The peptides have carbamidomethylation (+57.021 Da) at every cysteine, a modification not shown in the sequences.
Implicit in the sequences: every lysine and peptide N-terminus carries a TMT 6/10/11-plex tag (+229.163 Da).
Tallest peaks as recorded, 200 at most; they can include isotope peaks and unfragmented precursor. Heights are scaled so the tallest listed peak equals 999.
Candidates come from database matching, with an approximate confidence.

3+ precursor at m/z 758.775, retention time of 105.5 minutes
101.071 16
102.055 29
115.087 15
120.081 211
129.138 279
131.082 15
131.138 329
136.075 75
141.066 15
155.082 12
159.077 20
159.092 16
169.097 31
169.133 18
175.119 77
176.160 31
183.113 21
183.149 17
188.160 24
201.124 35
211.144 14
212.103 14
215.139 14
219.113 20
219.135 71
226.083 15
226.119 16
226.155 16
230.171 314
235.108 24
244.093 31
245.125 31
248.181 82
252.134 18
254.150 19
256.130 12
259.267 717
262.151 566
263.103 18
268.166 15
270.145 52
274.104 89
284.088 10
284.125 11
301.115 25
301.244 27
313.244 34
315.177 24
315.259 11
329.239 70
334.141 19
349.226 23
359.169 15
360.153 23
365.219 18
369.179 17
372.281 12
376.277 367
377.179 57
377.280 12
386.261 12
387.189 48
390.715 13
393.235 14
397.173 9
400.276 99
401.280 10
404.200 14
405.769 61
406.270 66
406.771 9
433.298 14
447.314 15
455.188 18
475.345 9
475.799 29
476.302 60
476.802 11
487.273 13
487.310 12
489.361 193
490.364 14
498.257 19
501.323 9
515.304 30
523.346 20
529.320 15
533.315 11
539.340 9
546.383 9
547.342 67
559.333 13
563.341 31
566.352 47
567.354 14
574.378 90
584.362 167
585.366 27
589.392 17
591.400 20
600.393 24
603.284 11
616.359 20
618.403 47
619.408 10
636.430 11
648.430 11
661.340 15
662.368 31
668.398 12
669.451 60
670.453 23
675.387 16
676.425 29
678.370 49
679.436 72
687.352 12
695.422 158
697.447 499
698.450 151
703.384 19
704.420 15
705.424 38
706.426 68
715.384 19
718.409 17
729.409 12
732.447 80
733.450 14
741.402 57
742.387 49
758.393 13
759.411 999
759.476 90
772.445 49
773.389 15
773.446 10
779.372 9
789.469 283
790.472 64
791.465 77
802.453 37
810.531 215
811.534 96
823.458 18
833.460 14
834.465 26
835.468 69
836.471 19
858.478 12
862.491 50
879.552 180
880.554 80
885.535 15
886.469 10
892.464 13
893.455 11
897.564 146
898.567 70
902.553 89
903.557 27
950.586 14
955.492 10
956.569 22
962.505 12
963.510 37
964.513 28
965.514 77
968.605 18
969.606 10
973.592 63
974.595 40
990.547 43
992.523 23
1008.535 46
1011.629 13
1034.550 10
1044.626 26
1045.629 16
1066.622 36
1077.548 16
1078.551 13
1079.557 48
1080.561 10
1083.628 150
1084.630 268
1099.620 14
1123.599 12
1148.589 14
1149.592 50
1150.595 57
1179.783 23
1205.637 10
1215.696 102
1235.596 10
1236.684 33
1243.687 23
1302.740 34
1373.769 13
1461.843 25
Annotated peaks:
376.277 y(1)
489.361 y(2)
618.403 y(3)
732.447 y(4)
789.469 y(5)
902.553 y(6)
973.592 y(7)
1044.626 y(8)
329.239 b(1)
400.276 b(2)
584.362 b(4)
697.447 b(5)
810.531 b(6)
897.564 b(7)
968.605 b(8)
1083.628 b(9)
600.393 y(3)-H2O
772.445 y(5)-NH3
956.569 y(7)-NH3
566.352 b(4)-H2O
679.436 b(5)-H2O
879.552 b(7)-H2O
950.586 b(8)-H2O
301.244 a(1)
372.281 a(2)
669.451 a(5)
256.130 int(APS)
274.104 int(SAD)
301.115 int(GNE)
334.141 int(ADF)
387.189 int(LSAD)
102.055 E immonium
120.081 F immonium
230.171 cleaved tag
129.138 reporter
131.138 reporter
377.280 y(1) 13C
401.280 b(2) 13C
490.364 y(2) 13C
567.354 b(4)-H2O 13C
585.366 b(4) 13C
619.408 y(3) 13C
670.453 a(5) 13C
698.450 b(5) 13C
733.450 y(4) 13C
773.446 y(5)-NH3 13C
790.472 y(5) 13C
811.534 b(6) 13C
880.554 b(7)-H2O 13C
898.567 b(7) 13C
903.557 y(6) 13C
969.606 b(8) 13C
974.595 y(7) 13C
1045.629 y(8) 13C
Possible identities:
#1 VAPSILSADFAALGNEIK (secure, 99%)
Modifications: only the fixed ones; Formula: C98[13C]8H174N22[15N]2O30; Theoretical neutral mass: 2273.3037 Da; Intensity explained: 44%; Backbone bonds with an ion: 16 of 17; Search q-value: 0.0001; From protein: Ribulose-phosphate 3-epimerase (rpe, O34557); Protein positions: 4-21; Protein's organism: Bacillus subtilis; Order taken from the database: P3-S4

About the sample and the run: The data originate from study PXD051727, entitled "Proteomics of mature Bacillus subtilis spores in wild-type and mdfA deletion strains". Species: Bacillus subtilis PY79. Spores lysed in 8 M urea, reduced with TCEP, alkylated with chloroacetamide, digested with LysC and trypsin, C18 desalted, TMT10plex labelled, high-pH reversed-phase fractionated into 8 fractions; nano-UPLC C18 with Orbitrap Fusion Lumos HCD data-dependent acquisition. The sample: strain: PY79; material: mature spores; extract: high pH reversed-phase peptide fraction; fraction: 5. For digestion, trypsin was used.